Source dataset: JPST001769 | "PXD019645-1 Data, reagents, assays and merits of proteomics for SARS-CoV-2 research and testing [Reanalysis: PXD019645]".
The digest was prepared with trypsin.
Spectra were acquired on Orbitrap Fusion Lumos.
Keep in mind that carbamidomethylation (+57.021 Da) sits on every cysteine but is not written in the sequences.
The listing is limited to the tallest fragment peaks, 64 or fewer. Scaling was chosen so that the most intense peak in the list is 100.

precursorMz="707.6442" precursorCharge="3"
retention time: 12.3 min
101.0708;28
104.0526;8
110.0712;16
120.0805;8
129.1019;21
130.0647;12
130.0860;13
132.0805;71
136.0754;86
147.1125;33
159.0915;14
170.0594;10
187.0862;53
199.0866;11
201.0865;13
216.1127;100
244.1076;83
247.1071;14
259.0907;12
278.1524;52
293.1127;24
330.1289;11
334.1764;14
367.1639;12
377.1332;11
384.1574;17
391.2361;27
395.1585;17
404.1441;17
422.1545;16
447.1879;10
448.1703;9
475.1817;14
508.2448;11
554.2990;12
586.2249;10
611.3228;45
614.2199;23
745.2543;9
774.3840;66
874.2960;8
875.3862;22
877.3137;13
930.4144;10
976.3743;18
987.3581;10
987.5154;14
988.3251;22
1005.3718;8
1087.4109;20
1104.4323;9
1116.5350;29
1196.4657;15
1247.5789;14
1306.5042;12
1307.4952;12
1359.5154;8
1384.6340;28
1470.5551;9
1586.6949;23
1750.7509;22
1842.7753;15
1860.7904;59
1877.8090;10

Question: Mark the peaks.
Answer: 147.1125 -> y1 | 278.1524 -> y2 | 391.2361 -> y3 | 554.2990 -> y4 | 611.3228 -> y5 | 774.3840 -> y6 | 1116.5350 -> y9 | 1247.5789 -> y10 | 1384.6340 -> y11 | 1586.6949 -> y13 | 875.3862 -> y14 2+ | 1877.8090 -> y15 | 244.1076 -> b2 | 129.1019 -> y1-H2O | 130.0860 -> y1-NH3 | 1860.7904 -> y15-NH3 | 930.4144 -> y15-H2O 2+ | 216.1127 -> a2 | 334.1764 -> int GYL | 384.1574 -> int YGY | 101.0708 -> immonium Q | 104.0526 -> immonium M | 110.0712 -> immonium H | 136.0754 -> immonium Y | 159.0915 -> immonium W

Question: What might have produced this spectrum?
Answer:
1. GWQYSDHMENVYGYLMK, confident, 98%

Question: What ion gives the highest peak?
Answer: Peak at m/z 216.1127, assigned a2: the first 2 residues (GW), charge 1+, minus CO.

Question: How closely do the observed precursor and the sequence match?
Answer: Referenced to the computed m/z of 707.6450, the error is -1.1 ppm.

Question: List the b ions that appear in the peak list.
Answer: b2.